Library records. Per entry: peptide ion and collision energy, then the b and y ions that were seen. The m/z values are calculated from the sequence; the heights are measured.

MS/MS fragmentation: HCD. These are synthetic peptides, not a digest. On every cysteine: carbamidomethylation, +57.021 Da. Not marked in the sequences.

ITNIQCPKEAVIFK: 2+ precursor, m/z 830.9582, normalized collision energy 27
(147.113) 350 y1+
(215.139) 170 b2+
(294.181) 1000 y2+
(329.182) 630 b3+
(407.265) 360 y3+
(442.266) 370 b4+
(570.325) 180 b5+
(627.829) 160 b11++
(666.871) 390 y11++
(723.892) 720 y12++
(730.355) 220 b6+
(774.416) 630 y13++
(931.561) 620 y8+
(1091.592) 770 y9+
(1219.650) 590 y10+
(1254.651) 370 b11+
(1332.734) 150 y11+
(1367.735) 460 b12+
(1514.804) 150 b13+

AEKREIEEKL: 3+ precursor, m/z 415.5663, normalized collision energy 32
(132.102) 1000 y1+
(201.087) 485 b2+
(243.145) 61 b4++
(260.197) 651 y2+
(307.666) 151 b5++
(364.208) 106 b6++
(389.239) 136 y3+
(428.730) 212 b7++
(458.759) 76 y7++
(485.283) 121 b4+
(493.251) 303 b8++
(518.282) 212 y4+
(522.806) 864 y8++
(557.299) 303 b9++
(587.327) 485 y9++
(614.326) 348 b5+
(631.366) 76 y5+
(727.410) 227 b6+
(856.452) 727 b7+
(985.495) 682 b8+

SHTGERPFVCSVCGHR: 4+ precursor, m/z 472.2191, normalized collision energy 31
(175.119) 180 y1+
(185.103) 10 y3++
(225.098) 400 b2+
(256.609) 20 b5++
(265.119) 140 y4++
(312.178) 70 y2+
(314.653) 10 y5++
(326.146) 60 b3+
(334.659) 10 b6++
(369.199) 320 y3+
(456.720) 180 b8++
(506.254) 280 b9++
(529.230) 1000 y4+
(586.269) 220 b10++
(628.298) 120 y5+
(629.785) 150 b11++
(715.330) 130 y6+
(780.862) 20 y13++
(875.361) 50 y7+
(1011.501) 20 b9+